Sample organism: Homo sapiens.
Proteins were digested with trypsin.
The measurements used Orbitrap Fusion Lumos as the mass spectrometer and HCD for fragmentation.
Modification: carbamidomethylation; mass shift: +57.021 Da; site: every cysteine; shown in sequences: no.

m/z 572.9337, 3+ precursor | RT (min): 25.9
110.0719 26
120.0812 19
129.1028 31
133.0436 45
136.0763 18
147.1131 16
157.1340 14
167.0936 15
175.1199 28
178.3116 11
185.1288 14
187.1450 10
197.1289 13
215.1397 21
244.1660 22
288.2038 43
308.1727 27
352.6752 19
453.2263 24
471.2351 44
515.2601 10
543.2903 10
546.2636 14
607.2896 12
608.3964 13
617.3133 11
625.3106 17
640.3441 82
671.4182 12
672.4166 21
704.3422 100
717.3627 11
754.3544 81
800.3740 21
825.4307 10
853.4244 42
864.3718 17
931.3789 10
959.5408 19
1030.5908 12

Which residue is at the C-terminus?
Arginine, symbol R.

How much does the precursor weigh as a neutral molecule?
Neutral mass: 1715.779 Da; formula: (m/z − 1.00728) × 3.

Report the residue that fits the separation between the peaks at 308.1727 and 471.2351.
A gap of 163.0624 fits tyrosine (Y), residue mass 163.0633.

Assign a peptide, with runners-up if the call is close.
GHLYPGEVCPGM[Oxidation]DIR
Estimated probability: 98%

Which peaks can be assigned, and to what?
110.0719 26 immonium H
120.0812 19 n/a
129.1028 31 n/a
133.0436 45 immonium C(cam)
136.0763 18 immonium Y
147.1131 16 n/a
157.1340 14 n/a
167.0936 15 a2
175.1199 28 y1
178.3116 11 n/a
185.1288 14 n/a
187.1450 10 n/a
197.1289 13 n/a
215.1397 21 n/a
244.1660 22 n/a
288.2038 43 y2
308.1727 27 b3
352.6752 19 y6++
453.2263 24 b4-H2O
471.2351 44 b4
515.2601 10 n/a
543.2903 10 y5-CH4SO
546.2636 14 n/a
607.2896 12 y5
608.3964 13 n/a
617.3133 11 n/a
625.3106 17 b6
640.3441 82 y6-CH4SO
671.4182 12 n/a
672.4166 21 n/a
704.3422 100 y6
717.3627 11 n/a
754.3544 81 b7
800.3740 21 y7-CH4SO
825.4307 10 a8
853.4244 42 b8
864.3718 17 y7
931.3789 10 n/a
959.5408 19 n/a
1030.5908 12 n/a

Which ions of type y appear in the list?
y1, y2, y5, y6 and y7.